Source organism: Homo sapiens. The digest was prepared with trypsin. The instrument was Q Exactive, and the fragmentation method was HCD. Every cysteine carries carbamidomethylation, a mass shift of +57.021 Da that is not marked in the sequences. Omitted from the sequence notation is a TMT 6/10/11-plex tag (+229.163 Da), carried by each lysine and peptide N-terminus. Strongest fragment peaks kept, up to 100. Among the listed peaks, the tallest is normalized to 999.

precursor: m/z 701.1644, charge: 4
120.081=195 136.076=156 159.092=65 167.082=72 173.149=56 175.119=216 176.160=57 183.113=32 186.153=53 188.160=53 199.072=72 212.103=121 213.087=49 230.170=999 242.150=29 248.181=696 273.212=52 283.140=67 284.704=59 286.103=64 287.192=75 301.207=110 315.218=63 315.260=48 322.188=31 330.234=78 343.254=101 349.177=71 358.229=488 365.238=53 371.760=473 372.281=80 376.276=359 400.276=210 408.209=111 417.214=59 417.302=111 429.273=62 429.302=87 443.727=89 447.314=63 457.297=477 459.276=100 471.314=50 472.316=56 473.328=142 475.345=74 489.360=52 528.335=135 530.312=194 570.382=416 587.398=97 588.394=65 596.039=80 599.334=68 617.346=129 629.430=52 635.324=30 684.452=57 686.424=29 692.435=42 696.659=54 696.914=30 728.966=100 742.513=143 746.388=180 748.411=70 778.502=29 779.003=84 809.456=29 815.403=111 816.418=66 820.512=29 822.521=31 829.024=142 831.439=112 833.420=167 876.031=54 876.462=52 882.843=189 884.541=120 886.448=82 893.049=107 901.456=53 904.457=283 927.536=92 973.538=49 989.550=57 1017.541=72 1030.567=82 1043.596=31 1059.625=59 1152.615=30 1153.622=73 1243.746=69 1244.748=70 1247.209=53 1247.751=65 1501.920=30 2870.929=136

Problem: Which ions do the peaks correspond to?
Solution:
y1 +K: 376.276
y3 +PR: 629.430
y3^2: 315.218
y4 +L: 742.513
y4^2: 371.760
y5^2 +D: 429.273
y8^2 +IKE: 728.966
y9^2 +V: 778.502
y10^2 +T: 829.024
y11^2 +Q: 893.049
b1 +A: 301.207
b3 +AS: 459.276
b4 +A: 530.312
b5 +S: 617.346
b6 +E: 746.388
b7 +S: 833.420
b8 +A: 904.457
b9 +L: 1017.541
b16^2: 1030.567
b19^3 +LPR: 809.456
y10-NH3^2: 820.512
y11-NH3^2: 884.541
b5-H2O: 599.334
b7-H2O: 815.403
b8-H2O: 886.448
a1: 273.212
a8: 876.462
a9: 989.550
precursor-H2O^4: 696.659
precursor-NH3^4: 696.914
intact tag: 230.170

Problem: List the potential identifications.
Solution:
1) AASASESALQTVIKEDLPRK - high, 99%

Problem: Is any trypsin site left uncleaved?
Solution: The enzyme failed to cut after K14 and R19, giving a count of 2.

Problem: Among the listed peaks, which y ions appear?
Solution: y1, y3, y4, y5, y8, y9, y10 and y11.

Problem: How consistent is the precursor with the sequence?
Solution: Theory gives m/z 701.1639; the error is then +0.6 ppm.